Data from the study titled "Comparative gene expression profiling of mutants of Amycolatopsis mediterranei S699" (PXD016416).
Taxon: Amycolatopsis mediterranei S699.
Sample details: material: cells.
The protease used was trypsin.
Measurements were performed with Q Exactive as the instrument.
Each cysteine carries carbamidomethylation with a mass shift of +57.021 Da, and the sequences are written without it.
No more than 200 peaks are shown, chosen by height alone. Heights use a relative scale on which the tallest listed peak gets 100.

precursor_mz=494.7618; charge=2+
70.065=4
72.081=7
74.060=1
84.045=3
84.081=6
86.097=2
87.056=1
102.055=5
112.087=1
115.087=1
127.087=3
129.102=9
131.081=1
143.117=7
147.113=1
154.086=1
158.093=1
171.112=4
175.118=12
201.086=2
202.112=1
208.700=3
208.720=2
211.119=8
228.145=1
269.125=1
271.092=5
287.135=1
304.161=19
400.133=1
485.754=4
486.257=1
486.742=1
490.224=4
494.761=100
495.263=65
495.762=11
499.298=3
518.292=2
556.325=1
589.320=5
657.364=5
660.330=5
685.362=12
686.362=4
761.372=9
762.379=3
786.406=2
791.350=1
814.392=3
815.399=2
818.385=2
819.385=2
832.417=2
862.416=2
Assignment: ARTAVGEER [0.99]
Modified residues: none; Monoisotopic mass: 987.5098 Da; Precursor mass error: -0.7 ppm; Share of listed intensity explained: 82%; Backbone bonds with an ion: 5 of 8; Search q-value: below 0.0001; Protein: Nitroreductase (RAM_35585, A0A9R0P3I8); Location: 93-101; Taxon: Amycolatopsis mediterranei; Stretches of unproven order: A1-R2, A4-V5, G6-E7
Ion assignments: 72.081 (immonium V); 74.060 (immonium T); 84.045 (immonium E-H2O); 102.055 (immonium E); 112.087 (immonium R-NH3); 143.117 (internal AV-CO); 158.093 (y1-NH3); 171.112 (internal AV); 175.118 (y1); 211.119 (b2-NH3); 228.145 (b2); 287.135 (y2-NH3); 304.161 (y2); 485.754 (parent-H2O 2+); 486.257 (parent-H2O 2+ M+1); 490.224 (y4); 494.761 (parent 2+); 495.263 (parent 2+ M+1); 495.762 (parent 2+ M+2); 499.298 (b5); 657.364 (a7); 660.330 (y6); 685.362 (b7); 686.362 (b7 M+1); 761.372 (y7); 762.379 (y7 M+1)